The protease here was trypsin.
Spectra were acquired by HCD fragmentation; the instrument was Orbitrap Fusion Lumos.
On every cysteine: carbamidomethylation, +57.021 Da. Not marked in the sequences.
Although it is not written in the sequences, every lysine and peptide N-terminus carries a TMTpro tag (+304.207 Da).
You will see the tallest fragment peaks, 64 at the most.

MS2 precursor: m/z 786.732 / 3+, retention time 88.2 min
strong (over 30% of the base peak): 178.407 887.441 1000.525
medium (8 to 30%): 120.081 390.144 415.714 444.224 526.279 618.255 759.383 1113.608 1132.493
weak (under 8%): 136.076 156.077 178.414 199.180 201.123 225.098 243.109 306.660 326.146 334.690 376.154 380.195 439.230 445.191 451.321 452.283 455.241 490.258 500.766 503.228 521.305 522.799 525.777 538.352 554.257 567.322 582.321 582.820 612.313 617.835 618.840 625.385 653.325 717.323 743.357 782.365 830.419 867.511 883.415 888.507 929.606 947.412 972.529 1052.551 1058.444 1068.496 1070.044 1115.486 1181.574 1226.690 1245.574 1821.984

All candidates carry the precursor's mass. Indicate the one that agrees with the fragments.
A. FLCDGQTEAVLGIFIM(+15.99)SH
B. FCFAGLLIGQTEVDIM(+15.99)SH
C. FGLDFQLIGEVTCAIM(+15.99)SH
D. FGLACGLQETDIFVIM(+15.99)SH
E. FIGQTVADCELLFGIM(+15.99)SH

B. A count of matched b and y ions gives 5 for A, 17 for B, 5 for C, 5 for D and 5 for E.

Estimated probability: 99%
Peak annotations: {"120.081": "Imm-F", "156.077": "y1+", "225.098": "y2-H2O+", "243.109": "y2+", "326.146": "y3-CH4SO+", "376.154": "int. DIM(+15.99)", "390.144": "y3+", "439.230": "y4-CH4SO+", "445.191": "int. TEVD", "452.283": "b1+", "503.228": "y4+", "554.257": "y5-CH4SO+", "612.313": "b2+", "618.255": "y5+", "653.325": "y6-CH4SO+", "717.323": "y6+", "759.383": "b3+", "782.365": "y7-CH4SO+", "830.419": "b4+", "883.415": "y8-CH4SO+", "887.441": "b5+", "947.412": "y8+", "972.529": "a6+", "1000.525": "b6+", "1058.444": "y9-NH3+", "1068.496": "y10-CH4SO+", "1113.608": "b7+", "1132.493": "y10+", "1181.574": "y11-CH4SO+", "1226.690": "b8+", "1245.574": "y11+"}